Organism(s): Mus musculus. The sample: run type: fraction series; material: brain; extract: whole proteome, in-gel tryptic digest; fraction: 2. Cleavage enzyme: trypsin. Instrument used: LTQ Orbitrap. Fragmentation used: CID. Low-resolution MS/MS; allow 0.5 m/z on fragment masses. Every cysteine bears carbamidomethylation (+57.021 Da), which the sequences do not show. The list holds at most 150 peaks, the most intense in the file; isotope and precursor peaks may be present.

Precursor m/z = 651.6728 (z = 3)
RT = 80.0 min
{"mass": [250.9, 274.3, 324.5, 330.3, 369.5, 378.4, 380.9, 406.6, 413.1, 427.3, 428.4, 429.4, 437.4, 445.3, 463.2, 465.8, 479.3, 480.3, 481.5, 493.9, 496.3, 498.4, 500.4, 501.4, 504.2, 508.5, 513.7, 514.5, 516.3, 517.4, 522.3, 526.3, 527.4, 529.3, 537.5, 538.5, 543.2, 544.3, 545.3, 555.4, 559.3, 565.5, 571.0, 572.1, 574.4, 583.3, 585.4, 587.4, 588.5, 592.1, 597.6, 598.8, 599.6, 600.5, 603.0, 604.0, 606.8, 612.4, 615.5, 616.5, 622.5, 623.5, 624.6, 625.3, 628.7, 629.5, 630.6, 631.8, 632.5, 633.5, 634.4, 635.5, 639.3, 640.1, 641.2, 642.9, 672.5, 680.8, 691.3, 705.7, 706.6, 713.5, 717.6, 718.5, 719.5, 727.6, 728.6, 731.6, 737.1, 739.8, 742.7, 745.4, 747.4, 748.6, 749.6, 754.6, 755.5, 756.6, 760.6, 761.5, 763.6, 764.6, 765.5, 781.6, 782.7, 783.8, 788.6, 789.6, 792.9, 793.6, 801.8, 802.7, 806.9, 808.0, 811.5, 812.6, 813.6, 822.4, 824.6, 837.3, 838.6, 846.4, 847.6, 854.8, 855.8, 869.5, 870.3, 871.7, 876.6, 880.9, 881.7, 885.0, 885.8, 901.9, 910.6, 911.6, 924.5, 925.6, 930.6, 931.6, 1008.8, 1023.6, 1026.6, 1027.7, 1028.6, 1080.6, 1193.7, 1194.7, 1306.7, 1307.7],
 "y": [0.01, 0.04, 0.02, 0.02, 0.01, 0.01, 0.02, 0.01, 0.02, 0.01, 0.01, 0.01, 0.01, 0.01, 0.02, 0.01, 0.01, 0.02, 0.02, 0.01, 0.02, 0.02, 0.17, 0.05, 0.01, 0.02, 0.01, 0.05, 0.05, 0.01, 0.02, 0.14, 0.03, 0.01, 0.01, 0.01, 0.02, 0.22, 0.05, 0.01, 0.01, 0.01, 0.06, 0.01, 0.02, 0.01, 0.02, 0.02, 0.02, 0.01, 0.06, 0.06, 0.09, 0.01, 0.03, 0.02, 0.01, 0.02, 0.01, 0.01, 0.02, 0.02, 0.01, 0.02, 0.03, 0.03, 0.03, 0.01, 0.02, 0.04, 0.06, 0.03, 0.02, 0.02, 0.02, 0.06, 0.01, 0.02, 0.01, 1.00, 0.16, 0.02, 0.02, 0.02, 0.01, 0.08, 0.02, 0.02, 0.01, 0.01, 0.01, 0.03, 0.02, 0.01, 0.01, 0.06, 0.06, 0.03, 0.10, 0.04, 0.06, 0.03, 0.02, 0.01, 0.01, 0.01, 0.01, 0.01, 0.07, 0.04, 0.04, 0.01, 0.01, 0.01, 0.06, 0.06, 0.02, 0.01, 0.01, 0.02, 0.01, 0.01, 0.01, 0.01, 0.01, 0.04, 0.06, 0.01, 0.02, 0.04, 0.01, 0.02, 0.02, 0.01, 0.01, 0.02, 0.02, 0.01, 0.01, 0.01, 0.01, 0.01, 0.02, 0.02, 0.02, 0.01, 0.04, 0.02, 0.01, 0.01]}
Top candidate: TLDDVPGPPMGILFPEVR
Match confidence: 90%
Monoisotopic mass: 1952.0077 Da | Precursor error: -5.7 ppm | Intensity explained: 41% | Backbone bonds with an ion: 6 of 17 | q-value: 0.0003 | Species: Mus musculus | Neutral mass: 1951.997 Da | Residues whose order the peaks leave open: T1-D3, D4-V5, G7-I12, L13-F14, P15-E16, V17-R18
Peaks accounted for:
| m/z | ion |
|---|---|
| 274.3 | y2 |
| 500.4 | y4 |
| 501.4 | y4+i |
| 526.3 | b5-H2O |
| 527.4 | b5-H2O+i |
| 544.3 | b5 |
| 545.3 | b5+i |
| 641.2 | b6 |
| 705.7 | y13(2+) |
| 727.6 | b14(2+) |
| 760.6 | y6 |
| 761.5 | y6+i |
| 812.6 | y15(2+) |
| 1193.7 | b12 |
| 1194.7 | b12+i |